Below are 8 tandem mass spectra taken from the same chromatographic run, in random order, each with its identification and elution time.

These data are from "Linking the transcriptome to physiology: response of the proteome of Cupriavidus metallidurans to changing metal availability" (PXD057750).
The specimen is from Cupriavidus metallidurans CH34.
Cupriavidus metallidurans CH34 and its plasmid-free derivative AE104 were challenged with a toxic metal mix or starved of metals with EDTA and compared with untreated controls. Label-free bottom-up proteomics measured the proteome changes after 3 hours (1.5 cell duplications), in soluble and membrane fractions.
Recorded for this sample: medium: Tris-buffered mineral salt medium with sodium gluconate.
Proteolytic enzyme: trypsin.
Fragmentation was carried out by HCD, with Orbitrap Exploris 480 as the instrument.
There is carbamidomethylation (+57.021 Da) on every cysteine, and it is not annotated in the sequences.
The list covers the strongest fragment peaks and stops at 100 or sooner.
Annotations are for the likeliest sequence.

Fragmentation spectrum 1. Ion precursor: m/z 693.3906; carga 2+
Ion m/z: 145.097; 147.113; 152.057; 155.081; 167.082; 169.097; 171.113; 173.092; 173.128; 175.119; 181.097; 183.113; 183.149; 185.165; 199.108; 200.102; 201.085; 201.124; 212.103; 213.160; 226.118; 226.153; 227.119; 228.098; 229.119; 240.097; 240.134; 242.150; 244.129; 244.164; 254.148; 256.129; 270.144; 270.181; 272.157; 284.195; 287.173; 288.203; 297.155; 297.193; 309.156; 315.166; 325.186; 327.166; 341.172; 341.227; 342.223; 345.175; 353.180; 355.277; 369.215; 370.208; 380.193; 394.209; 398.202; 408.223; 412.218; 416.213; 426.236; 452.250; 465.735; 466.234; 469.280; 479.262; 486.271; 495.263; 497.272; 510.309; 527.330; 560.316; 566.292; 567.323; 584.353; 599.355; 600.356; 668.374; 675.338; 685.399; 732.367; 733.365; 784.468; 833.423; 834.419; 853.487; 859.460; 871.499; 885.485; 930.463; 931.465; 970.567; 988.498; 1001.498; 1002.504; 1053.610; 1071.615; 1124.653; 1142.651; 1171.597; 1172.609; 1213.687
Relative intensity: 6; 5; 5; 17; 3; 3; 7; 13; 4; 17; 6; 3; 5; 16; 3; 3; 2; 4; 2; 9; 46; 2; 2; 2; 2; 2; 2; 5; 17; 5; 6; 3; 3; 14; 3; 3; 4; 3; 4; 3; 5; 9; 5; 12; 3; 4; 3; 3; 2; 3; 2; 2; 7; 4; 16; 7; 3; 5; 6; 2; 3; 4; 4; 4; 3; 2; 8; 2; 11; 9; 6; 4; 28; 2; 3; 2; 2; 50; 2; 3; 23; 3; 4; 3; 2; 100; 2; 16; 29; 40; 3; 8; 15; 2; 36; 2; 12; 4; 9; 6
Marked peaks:
| m/z | ion |
|---|---|
| 145.097 | a2 |
| 155.081 | b2-H2O |
| 169.097 | internal PA |
| 173.092 | b2 |
| 173.128 | internal TV-CO |
| 175.119 | y1 |
| 183.113 | internal TV-H2O |
| 201.124 | internal TV |
| 226.118 | b3-H2O |
| 240.134 | internal PAA |
| 244.129 | b3 |
| 256.129 | internal TGP |
| 287.173 | a4 |
| 288.203 | y2 |
| 297.155 | b4-H2O |
| 315.166 | b4 |
| 327.166 | internal TGPA |
| 341.227 | y3-H2O |
| 345.175 | internal TAAT |
| 398.202 | b5-H2O |
| 416.213 | b5 |
| 497.272 | b6-H2O |
| 527.330 | y5 |
| 567.323 | y6-NH3 |
| 584.353 | y6 |
| 668.374 | y7-NH3 |
| 685.399 | y7 |
| 784.468 | y8 |
| 853.487 | y9-H2O |
| 871.499 | y9 |
| 970.567 | y10 |
| 1053.610 | y11-H2O |
| 1071.615 | y11 |
| 1142.651 | y12 |
| 1213.687 | y13 |
Candidates:
- ATAATVSVTGPAALR [high]
Likely interfering peptide: VIGIAPTGDGTAGVR, charge 2, m/z 692.38; its peaks: b2 213.160, b3 270.181, y6 560.316, y7 675.338, y8 732.367, y10 930.463, y11 1001.498
Retention time: 61.0 min

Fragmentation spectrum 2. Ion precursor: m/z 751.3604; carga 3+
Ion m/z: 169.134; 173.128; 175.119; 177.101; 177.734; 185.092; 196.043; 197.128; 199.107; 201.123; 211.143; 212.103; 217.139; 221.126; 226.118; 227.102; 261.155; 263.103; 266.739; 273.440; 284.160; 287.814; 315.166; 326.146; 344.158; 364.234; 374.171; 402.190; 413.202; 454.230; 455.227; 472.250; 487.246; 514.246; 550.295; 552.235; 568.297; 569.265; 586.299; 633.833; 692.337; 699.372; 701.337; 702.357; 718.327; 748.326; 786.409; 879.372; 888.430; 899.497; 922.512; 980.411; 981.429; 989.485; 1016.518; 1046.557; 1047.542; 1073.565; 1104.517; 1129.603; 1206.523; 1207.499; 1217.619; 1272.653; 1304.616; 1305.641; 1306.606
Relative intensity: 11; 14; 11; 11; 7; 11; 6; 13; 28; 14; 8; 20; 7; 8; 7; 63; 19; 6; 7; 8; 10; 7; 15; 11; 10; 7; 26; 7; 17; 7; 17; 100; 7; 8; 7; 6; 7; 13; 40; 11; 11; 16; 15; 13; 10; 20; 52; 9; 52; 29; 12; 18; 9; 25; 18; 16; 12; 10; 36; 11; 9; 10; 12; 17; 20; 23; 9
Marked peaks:
| m/z | ion |
|---|---|
| 261.155 | y2 |
| 263.103 | b2 |
| 315.166 | internal SLN |
| 326.146 | internal NPN |
| 374.171 | b3-NH3 |
| 455.227 | y4-NH3 |
| 472.250 | y4 |
| 569.265 | y5-NH3 |
| 586.299 | y5 |
| 699.372 | y6 |
| 748.326 | b6 |
| 786.409 | y7 |
| 879.372 | b7 |
| 899.497 | y8 |
| 980.411 | b8 |
| 1046.557 | y9 |
| 1206.523 | b10 |
| 1272.653 | y11 |
Candidates:
- FDKNDQMTPEFLSLNPNNK [high]
Retention time: 91.5 min

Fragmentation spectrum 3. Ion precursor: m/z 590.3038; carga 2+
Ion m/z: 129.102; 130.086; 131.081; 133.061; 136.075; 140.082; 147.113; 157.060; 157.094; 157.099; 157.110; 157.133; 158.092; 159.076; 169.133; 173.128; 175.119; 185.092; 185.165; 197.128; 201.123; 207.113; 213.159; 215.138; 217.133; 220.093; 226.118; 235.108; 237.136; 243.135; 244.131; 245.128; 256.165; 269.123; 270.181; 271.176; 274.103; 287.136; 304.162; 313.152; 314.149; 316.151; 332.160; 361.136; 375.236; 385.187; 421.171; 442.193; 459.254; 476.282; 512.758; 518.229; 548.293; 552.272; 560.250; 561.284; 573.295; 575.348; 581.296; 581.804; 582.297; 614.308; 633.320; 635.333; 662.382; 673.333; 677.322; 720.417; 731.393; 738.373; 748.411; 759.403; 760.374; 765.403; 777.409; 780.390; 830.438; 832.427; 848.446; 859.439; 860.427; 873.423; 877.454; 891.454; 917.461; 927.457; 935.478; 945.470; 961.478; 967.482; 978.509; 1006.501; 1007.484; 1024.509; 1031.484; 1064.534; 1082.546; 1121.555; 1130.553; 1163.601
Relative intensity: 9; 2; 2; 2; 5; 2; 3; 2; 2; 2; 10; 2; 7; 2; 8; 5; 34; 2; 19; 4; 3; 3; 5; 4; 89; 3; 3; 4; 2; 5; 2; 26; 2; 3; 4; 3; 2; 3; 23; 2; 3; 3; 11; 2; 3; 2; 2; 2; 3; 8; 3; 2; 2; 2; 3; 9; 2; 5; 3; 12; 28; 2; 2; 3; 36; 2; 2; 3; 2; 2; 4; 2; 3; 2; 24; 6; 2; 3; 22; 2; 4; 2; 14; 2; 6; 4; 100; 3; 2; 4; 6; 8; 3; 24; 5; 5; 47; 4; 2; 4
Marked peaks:
| m/z | ion |
|---|---|
| 131.081 | internal SA-CO |
| 157.110 | y1-H2O |
| 158.092 | y1-NH3 |
| 159.076 | internal SA |
| 173.128 | internal VT-CO |
| 175.119 | y1 |
| 201.123 | internal VT |
| 207.113 | internal FS-CO |
| 217.133 | a2 |
| 235.108 | internal FS |
| 245.128 | b2 |
| 271.176 | y2-NH3 |
| 274.103 | internal SAD |
| 304.162 | a3 |
| 314.149 | b3-H2O |
| 332.160 | b3 |
| 361.136 | internal SADS |
| 375.236 | y3 |
| 385.187 | b4-H2O |
| 421.171 | internal FSAD |
| 459.254 | y4-NH3 |
| 476.282 | y4 |
| 518.229 | b5 |
| 575.348 | y5 |
| 581.296 | parent-H2O++ |
| 662.382 | y6 |
| 759.403 | y7-H2O |
| 777.409 | y7 |
| 830.438 | y8-H2O |
| 848.446 | y8 |
| 917.461 | y9-H2O |
| 935.478 | y9 |
| 1064.534 | y10-H2O |
| 1082.546 | y10 |
Candidates:
- PFSADSVTSLR [high]
Likely interfering peptide: RPFFSLEER, charge 2, m/z 590.81; its peaks: y5 633.320, b5 635.333, b6 748.411, y6 780.390, b7 877.454, y7 927.457, b8 1006.501, y8 1024.509
Retention time: 63.4 min

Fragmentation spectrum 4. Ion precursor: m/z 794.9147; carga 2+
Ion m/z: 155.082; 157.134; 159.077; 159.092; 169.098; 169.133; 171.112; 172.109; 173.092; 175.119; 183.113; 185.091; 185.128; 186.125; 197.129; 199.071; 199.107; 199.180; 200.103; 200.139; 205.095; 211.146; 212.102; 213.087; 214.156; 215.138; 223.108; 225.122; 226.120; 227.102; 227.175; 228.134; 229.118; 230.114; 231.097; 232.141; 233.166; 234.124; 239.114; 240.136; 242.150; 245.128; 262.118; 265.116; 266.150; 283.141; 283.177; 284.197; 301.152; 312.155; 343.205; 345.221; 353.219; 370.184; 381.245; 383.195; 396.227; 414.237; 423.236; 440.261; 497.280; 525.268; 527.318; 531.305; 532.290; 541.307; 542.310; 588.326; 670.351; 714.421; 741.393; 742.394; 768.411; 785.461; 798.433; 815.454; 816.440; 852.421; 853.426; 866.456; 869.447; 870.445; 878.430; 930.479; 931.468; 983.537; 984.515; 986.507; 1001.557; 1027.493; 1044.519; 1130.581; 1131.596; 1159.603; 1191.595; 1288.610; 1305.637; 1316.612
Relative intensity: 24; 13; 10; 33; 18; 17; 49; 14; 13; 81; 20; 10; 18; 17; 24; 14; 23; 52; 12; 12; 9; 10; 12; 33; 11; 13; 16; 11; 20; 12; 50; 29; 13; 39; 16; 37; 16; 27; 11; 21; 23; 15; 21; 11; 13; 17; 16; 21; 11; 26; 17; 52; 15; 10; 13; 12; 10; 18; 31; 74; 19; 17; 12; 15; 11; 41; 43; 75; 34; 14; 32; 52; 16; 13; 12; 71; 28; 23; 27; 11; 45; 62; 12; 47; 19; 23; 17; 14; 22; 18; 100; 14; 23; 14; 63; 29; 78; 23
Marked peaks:
| m/z | ion |
|---|---|
| 159.092 | imm(W) |
| 171.112 | b2 |
| 175.119 | y1 |
| 232.141 | y2 |
| 284.197 | b3 |
| 345.221 | y3 |
| 531.305 | y4 |
| 588.326 | y5 |
| 798.433 | y7-NH3 |
| 815.454 | y7 |
| 930.479 | y8 |
| 1027.493 | y9-NH3 |
| 1044.519 | y9 |
| 1191.595 | y10 |
| 1288.610 | y11-NH3 |
| 1305.637 | y11 |
Candidates:
- GLINFNDNLGWLGR [high]
Retention time: 133.9 min

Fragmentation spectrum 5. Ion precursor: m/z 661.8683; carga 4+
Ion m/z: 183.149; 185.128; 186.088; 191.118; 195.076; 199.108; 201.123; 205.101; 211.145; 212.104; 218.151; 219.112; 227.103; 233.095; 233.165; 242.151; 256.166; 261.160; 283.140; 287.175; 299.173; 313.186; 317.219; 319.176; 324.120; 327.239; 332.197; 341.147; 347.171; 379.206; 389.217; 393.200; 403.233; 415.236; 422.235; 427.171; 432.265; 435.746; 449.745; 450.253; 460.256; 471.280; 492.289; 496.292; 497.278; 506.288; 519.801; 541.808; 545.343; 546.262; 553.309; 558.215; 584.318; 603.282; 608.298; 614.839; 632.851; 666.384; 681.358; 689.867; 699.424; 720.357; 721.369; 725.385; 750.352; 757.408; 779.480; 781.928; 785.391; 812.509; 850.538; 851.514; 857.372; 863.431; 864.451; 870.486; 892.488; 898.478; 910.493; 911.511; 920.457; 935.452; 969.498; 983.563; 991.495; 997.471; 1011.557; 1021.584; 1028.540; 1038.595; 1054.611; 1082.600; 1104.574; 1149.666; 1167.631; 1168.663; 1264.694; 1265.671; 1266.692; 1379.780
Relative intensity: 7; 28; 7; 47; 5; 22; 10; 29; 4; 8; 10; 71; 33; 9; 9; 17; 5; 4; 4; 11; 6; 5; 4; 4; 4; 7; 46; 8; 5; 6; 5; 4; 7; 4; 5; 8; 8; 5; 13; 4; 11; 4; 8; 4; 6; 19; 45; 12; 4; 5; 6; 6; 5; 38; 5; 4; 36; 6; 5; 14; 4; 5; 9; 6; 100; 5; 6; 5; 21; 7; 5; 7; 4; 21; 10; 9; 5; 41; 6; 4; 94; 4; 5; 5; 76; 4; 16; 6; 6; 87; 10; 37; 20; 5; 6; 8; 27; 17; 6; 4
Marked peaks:
| m/z | ion |
|---|---|
| 201.123 | y2-NH3 |
| 205.101 | a2 |
| 218.151 | y2 |
| 233.095 | b2 |
| 256.166 | internal ALA |
| 283.140 | internal ANP |
| 299.173 | internal LAN |
| 317.219 | y3 |
| 341.147 | internal NPE |
| 393.200 | b7++ |
| 422.235 | y11+++ |
| 449.745 | b8++ |
| 460.256 | y12+++ |
| 471.280 | y8++ |
| 496.292 | internal PEIR |
| 497.278 | b9-H2O++ |
| 506.288 | b9++ |
| 519.801 | y9++ |
| 541.808 | b10++ |
| 584.318 | y10++ |
| 632.851 | y11++ |
| 681.358 | y12-NH3++ |
| 689.867 | y12++ |
| 699.424 | y6 |
| 725.385 | y13++ |
| 757.408 | a7 |
| 781.928 | y14++ |
| 785.391 | b7 |
| 812.509 | y7 |
| 870.486 | a8 |
| 898.478 | b8 |
| 1011.557 | b9 |
| 1021.584 | y9-NH3 |
| 1038.595 | y9 |
| 1054.611 | a10 |
| 1082.600 | b10 |
| 1167.631 | y10 |
| 1264.694 | y11 |
Candidates:
- TMADRPIILALANPEPEIRPEVAK [high]
Likely interfering peptide: AFLAGIFGNAADR, charge 2, m/z 661.85; its peaks: b2 219.112, b3 332.197, b4 403.233, y5 546.262, y6 603.282, y7 750.352, y9 920.457, y10 991.495, y11 1104.574
Retention time: 111.5 min

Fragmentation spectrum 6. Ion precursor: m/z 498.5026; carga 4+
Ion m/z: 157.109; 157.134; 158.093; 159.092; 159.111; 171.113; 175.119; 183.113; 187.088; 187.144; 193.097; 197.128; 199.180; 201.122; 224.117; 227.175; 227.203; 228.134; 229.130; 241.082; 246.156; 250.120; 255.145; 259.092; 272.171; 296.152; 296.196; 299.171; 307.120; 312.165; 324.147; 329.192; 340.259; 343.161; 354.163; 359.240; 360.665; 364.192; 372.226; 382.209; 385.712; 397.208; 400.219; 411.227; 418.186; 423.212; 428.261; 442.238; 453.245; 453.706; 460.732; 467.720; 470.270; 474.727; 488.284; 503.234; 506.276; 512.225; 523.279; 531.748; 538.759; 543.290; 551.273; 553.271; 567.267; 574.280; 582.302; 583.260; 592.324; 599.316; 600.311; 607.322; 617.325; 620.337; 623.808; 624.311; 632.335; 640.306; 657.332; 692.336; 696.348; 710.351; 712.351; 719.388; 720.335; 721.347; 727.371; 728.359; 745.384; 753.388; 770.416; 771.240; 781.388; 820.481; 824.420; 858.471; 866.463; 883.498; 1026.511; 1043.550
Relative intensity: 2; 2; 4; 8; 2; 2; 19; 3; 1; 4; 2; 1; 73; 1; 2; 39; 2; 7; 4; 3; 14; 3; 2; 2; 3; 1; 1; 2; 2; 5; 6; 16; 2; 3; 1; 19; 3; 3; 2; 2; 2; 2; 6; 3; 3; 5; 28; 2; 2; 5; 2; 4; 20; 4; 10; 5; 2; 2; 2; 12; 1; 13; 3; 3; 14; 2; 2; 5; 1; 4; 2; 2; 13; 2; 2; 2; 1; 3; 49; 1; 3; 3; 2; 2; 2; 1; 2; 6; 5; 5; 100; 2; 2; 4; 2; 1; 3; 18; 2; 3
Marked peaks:
| m/z | ion |
|---|---|
| 157.109 | y1-H2O |
| 158.093 | y1-NH3 |
| 159.092 | imm(W) |
| 175.119 | y1 |
| 228.134 | b3 |
| 229.130 | y2-NH3 |
| 246.156 | y2 |
| 299.171 | internal NAL |
| 359.240 | y3 |
| 364.192 | y6-H2O++ |
| 423.212 | internal VWH |
| 470.270 | y4-H2O |
| 474.727 | b8++ |
| 488.284 | y4 |
| 512.225 | internal PYHN |
| 523.279 | a5 |
| 531.748 | b9++ |
| 551.273 | b5 |
| 567.267 | b10++ |
| 583.260 | internal PYHNA |
| 599.316 | y5-H2O |
| 617.325 | y5 |
| 623.808 | b11++ |
| 624.311 | b11++ 13C |
| 696.348 | internal PYHNAL |
| 712.351 | y12-NH3++ |
| 727.371 | y6-H2O |
| 728.359 | y6-NH3 |
| 745.384 | y6 |
| 858.471 | y7 |
| 1026.511 | y9-NH3 |
| 1043.550 | y9 |
Candidates:
- GAVWHPYHNALQEELAR [high]
Likely interfering peptide: LLLNDVGPR, charge 2, m/z 498.80; its peaks: b2 227.175, y2 272.171, y3 329.192, b3 340.259, y4 428.261, y5 543.290, y6 657.332, y7 770.416, y8 883.498
Retention time: 66.5 min

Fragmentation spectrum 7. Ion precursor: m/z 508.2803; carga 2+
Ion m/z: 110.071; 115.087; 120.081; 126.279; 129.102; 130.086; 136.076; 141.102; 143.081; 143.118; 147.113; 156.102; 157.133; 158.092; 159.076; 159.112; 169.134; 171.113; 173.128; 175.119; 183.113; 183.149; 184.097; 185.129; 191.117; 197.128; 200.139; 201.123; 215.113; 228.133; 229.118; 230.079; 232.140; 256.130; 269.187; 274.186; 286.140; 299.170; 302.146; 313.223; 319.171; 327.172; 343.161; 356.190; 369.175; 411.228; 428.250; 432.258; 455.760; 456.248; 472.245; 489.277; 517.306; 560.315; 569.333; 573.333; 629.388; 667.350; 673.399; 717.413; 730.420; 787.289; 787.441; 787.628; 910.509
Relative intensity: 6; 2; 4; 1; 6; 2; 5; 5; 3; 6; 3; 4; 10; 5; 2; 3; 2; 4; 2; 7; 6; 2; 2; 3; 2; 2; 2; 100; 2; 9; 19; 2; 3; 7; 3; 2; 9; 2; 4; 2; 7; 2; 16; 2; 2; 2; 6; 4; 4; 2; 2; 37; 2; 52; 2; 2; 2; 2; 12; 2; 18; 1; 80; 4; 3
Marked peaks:
| m/z | ion |
|---|---|
| 143.118 | internal LG-CO |
| 157.133 | internal LA-CO |
| 158.092 | y1-NH3 |
| 171.113 | internal LG |
| 175.119 | y1 |
| 185.129 | internal LA |
| 201.123 | a2 |
| 215.113 | y2-NH3 |
| 228.133 | internal LGG |
| 229.118 | b2 |
| 232.140 | y2 |
| 286.140 | b3 |
| 299.170 | internal GGLA |
| 302.146 | y3-NH3 |
| 319.171 | y3 |
| 343.161 | b4 |
| 428.250 | a5 |
| 432.258 | y4 |
| 456.248 | b5 |
| 489.277 | y5 |
| 560.315 | y6 |
| 673.399 | y7 |
| 730.420 | y8 |
| 787.441 | y9 |
Candidates:
- DLGGLAGLSGR [high]
Retention time: 71.4 min

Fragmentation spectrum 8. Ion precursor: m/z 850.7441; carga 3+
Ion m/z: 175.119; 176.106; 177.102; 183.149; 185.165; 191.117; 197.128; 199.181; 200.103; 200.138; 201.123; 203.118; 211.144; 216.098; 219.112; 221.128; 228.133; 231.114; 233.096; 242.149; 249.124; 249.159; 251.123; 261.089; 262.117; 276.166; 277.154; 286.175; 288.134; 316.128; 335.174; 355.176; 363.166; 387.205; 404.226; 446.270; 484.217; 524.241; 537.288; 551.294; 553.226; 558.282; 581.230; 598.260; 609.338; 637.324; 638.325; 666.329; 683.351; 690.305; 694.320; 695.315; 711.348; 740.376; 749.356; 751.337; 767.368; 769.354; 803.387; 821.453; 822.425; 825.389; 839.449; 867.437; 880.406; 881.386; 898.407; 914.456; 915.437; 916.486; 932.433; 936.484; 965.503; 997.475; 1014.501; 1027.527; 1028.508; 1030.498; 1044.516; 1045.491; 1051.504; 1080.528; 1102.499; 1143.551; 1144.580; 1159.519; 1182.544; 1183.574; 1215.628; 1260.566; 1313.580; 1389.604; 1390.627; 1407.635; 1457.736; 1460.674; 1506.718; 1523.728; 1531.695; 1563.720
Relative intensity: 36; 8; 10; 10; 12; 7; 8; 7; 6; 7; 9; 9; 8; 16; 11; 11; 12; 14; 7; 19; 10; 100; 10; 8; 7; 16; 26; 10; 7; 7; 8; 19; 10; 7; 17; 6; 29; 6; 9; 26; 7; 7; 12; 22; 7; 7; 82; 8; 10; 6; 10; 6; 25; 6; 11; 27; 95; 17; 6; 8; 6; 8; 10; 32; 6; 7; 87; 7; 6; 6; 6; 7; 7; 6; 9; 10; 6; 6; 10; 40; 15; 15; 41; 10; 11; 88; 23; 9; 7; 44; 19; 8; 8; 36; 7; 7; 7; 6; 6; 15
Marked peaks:
| m/z | ion |
|---|---|
| 175.119 | y1 |
| 183.149 | internal IP-CO |
| 200.138 | internal NL-CO |
| 211.144 | internal IP |
| 216.098 | internal TGG |
| 221.128 | internal FT-CO |
| 228.133 | internal NL |
| 231.114 | internal FT-H2O |
| 233.096 | internal ME-CO |
| 249.124 | internal FT |
| 249.159 | a2 |
| 261.089 | internal ME |
| 262.117 | internal GGF |
| 276.166 | y2 |
| 277.154 | b2 |
| 288.134 | internal WE-CO |
| 316.128 | internal WE |
| 355.176 | internal PAW |
| 363.166 | internal SFQ |
| 404.226 | y3 |
| 484.217 | internal PAWE |
| 551.294 | y4 |
| 598.260 | internal PAWEN |
| 638.325 | y5 |
| 695.315 | y12-H2O++ |
| 711.348 | internal PAWENL |
| 749.356 | y6-H2O |
| 767.368 | y6 |
| 880.406 | y7-H2O |
| 881.386 | y7-NH3 |
| 898.407 | y7 |
| 1044.516 | b9 |
| 1102.499 | y9 |
| 1159.519 | y10 |
| 1260.566 | y11 |
| 1407.635 | y12 |
| 1563.720 | y14 |
Candidates:
- YIPAWENLGVFTGGFMESFQTR [high]
Retention time: 166.0 min